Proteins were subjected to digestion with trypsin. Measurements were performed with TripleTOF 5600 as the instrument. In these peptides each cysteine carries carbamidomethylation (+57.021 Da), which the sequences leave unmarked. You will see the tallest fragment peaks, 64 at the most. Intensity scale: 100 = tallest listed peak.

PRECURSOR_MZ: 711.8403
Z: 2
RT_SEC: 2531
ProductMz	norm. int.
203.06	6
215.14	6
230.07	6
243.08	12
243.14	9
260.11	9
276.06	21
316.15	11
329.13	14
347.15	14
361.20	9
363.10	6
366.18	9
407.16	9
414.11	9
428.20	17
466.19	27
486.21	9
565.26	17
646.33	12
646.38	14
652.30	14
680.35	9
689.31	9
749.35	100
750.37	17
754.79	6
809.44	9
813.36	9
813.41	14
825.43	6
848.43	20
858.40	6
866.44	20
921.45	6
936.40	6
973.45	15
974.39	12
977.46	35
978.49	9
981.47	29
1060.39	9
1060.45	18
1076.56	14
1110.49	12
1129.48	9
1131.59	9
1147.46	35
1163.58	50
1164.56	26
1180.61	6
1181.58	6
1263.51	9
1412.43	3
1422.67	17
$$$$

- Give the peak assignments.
  652.30 -> y(6) | 749.35 -> y(7) | 848.43 -> y(8) | 977.46 -> y(9) | 1076.56 -> y(10) | 1163.58 -> y(11) | 646.33 -> y(12)(2+) | 260.11 -> b(2) | 347.15 -> b(3) | 366.18 -> y(7)-H2O(2+) | 243.08 -> b(2)-NH3 | 329.13 -> b(3)-H2O | 428.20 -> b(4)-H2O | 1422.67 -> parent | 316.15 -> int SVE | 407.16 -> int GGEY

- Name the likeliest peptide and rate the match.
  MQSVEVPGGEYAR, 99%

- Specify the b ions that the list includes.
  b2 and b3.

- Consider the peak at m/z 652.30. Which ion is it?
  The peak at m/z 652.30 is y(6): the last 6 residues (GGEYAR), charge 1+.

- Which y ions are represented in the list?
  y6, y7, y8, y9, y10, y11 and y12.